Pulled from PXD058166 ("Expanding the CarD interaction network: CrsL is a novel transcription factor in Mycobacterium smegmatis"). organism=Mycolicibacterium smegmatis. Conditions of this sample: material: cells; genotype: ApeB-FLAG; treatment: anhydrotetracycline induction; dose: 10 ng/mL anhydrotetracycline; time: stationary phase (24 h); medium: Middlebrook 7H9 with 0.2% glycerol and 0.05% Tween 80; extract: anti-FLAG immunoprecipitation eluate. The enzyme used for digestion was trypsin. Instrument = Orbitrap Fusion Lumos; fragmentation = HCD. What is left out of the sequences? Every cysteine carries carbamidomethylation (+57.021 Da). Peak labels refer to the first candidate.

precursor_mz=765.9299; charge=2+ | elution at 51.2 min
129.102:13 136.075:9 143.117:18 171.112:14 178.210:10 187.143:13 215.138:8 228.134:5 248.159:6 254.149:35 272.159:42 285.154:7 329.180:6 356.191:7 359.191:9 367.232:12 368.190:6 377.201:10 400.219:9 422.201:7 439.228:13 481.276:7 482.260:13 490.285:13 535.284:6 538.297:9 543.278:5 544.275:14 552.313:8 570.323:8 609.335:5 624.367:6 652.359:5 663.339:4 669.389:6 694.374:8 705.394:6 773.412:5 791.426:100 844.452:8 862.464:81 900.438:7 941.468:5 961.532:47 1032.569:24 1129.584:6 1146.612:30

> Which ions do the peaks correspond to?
{"248.159": "y2 +TK", "377.201": "y3 +E", "490.285": "y4 +I", "694.374": "y6 +GF", "791.426": "y7 +P", "862.464": "y8 +A", "961.532": "y9 +V", "1032.569": "y10 +A", "1146.612": "y11 +N", "171.112": "b2 +GI", "272.159": "b3 +T", "570.323": "b6 +INA", "669.389": "b7 +V", "129.102": "y1-H2O", "359.191": "y3-H2O", "773.412": "y7-H2O", "844.452": "y8-H2O", "1129.584": "y11-NH3", "254.149": "b3-H2O", "367.232": "b4-H2O", "482.260": "b5-NH3", "552.313": "b6-H2O", "652.359": "b7-NH3", "143.117": "a2", "187.143": "int(IT-CO)", "215.138": "int(IT)", "228.134": "int(IN)", "285.154": "int(NAV)", "329.180": "int(TIN)", "356.191": "int(NAVA)", "400.219": "int(TINA)", "544.275": "int(PGFIE)"}

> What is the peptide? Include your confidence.
GITINAVAPGFIETK
Estimated probability: 99%

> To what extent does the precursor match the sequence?
The calculated value is m/z 765.9299, and the resulting error is -0.1 ppm.

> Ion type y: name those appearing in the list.
y2, y3, y4, y6, y7, y8, y9, y10 and y11.

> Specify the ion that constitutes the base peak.
You are looking at y7 at m/z 791.426, which corresponds to the last 7 residues (PGFIETK), charge 1+.

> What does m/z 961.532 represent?
The peak at m/z 961.532 comes from y9, that is, the last 9 residues (VAPGFIETK), charge 1+.